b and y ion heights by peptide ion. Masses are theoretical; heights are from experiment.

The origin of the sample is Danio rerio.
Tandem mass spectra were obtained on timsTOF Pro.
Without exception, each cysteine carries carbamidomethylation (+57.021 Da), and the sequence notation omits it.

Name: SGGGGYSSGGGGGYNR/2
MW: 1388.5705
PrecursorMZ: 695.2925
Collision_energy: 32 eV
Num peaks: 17
289.16 25 y2
316.13 24 b5
452.23 4 y3
479.19 35 b6
509.25 9 y4
566.22 21 b7
566.27 37 y5
623.29 27 y6
653.25 17 b8
680.31 30 y7
737.33 100 y8
824.32 5 b11
824.36 12 y9
911.40 17 y10
1074.46 5 y11
1131.48 20 y12
1188.50 10 y13

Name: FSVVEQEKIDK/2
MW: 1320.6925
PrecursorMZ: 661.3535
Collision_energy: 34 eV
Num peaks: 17
235.11 88 b2
262.14 63 y2
334.18 58 b3
375.22 50 y3
433.24 59 b4
503.32 68 y4
562.29 62 b5
632.36 46 y5
690.35 14 b6
760.42 47 y6
819.39 100 b7
889.46 14 y7
947.48 13 b8
988.53 29 y8
1060.57 24 b9
1087.60 63 y9
1174.63 24 y10

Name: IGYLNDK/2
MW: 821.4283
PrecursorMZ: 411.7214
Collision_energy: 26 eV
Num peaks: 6
262.14 9 y2
334.18 34 b3
376.18 59 y3
489.27 55 y4
652.33 39 y5
709.35 100 y6